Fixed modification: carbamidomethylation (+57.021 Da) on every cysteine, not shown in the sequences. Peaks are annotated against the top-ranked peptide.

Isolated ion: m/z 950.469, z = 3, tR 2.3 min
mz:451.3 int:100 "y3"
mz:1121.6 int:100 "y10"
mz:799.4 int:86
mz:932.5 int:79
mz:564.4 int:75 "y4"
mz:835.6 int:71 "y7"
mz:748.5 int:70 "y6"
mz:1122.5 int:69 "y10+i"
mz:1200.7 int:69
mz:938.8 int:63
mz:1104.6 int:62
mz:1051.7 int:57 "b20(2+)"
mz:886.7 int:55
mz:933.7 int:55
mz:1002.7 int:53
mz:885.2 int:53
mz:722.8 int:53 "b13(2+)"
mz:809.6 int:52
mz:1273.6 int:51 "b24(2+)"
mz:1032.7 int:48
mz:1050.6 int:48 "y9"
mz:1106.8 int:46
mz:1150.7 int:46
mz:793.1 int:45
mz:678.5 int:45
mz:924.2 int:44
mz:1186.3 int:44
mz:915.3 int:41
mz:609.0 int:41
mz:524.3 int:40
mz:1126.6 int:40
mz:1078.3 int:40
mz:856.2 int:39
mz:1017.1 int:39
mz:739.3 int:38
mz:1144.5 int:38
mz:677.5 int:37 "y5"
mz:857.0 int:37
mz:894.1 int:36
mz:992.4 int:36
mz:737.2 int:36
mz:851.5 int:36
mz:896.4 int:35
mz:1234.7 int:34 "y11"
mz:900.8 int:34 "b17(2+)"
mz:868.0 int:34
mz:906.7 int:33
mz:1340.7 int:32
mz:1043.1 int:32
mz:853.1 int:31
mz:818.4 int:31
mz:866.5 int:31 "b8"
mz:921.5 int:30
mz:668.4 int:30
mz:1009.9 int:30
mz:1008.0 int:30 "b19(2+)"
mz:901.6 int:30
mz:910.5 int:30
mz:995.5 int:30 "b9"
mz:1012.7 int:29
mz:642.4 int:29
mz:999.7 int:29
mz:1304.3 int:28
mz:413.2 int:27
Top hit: DFQSLM[Oxidation]AGETSFLATLANTSALLFER - very high
Mods: oxidation on M6 | Formula: C126H197N31O42S | Monoisotopic mass: 2848.3953 Da | Share of listed intensity explained: 31% | Bond coverage: 12 of 25 | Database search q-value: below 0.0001 | Observed mass: 2848.385 Da

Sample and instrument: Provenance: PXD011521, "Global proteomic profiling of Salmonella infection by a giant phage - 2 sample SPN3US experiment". Digestion protease: trypsin. The mass spectrometer used for acquisition was LTQ Orbitrap Velos. Fragment tolerance: 0.5 m/z.